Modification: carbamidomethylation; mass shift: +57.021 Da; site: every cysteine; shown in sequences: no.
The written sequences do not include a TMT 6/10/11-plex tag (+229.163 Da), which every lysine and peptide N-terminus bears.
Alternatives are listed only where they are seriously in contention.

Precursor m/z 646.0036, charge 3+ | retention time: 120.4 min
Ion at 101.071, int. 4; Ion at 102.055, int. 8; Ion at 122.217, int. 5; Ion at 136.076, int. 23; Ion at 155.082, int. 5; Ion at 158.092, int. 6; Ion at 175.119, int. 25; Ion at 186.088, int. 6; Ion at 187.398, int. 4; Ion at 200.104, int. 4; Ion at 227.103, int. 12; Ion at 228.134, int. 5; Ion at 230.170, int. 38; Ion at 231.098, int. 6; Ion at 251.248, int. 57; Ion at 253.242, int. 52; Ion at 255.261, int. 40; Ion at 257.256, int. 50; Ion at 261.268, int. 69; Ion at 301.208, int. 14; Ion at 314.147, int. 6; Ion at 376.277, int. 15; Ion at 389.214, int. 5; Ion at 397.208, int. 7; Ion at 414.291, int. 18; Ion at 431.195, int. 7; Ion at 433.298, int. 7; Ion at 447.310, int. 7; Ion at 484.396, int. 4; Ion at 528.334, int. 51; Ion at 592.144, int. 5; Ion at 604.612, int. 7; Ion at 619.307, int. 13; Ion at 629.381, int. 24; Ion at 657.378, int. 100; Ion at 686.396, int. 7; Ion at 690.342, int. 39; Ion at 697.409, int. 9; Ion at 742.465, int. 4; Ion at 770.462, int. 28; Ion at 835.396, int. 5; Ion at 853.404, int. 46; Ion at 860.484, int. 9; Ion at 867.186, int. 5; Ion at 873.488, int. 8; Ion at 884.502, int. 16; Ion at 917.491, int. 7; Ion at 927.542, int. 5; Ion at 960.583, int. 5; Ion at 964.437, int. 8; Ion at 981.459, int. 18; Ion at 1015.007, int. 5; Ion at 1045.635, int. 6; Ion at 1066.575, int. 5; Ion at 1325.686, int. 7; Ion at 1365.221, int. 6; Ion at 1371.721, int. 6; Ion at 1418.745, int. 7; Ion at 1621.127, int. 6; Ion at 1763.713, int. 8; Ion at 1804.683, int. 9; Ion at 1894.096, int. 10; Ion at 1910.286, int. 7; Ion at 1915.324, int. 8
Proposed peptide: AINELNAQYATEVDR 99%
Calculated mass: 1934.9901 Da
Share of listed intensity explained: 52%
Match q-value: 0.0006
Protein: Uncharacterized protein (MGAL_10B077567, A0A8B6HIW0)
Protein positions: 291-305
Protein's organism: Mytilus galloprovincialis
Precursor neutral mass: 1934.989 Da
Annotated peaks:
* 101.071 = Imm-Q
* 102.055 = Imm-E
* 136.076 = Imm-Y
* 158.092 = y1-NH3
* 175.119 = y1
* 186.088 = NA internal
* 200.104 = AQ internal
* 228.134 = IN internal
* 230.170 = whole tag
* 231.098 = TE internal
* 301.208 = b1
* 314.147 = NAQ internal
* 389.214 = y3
* 414.291 = b2
* 528.334 = b3
* 619.307 = y5
* 629.381 = a4
* 657.378 = b4
* 690.342 = y6
* 742.465 = a5
* 770.462 = b5
* 835.396 = y7-H2O
* 853.404 = y7
* 884.502 = b6
* 964.437 = y8-NH3
* 981.459 = y8
* 1066.575 = b8-NH3
* 1418.745 = b11

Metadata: The analysed material came from Mytilus galloprovincialis. Recorded for this sample: run type: fraction series; material: gills; mixed conditions: control, solvent control (acetone) and TDCPP 10 µg/L at 7 and 28 days; extract: high pH reversed-phase peptide fraction; fraction: fraction 3. Proteins were subjected to digestion with trypsin. Instrument | LTQ Orbitrap Elite.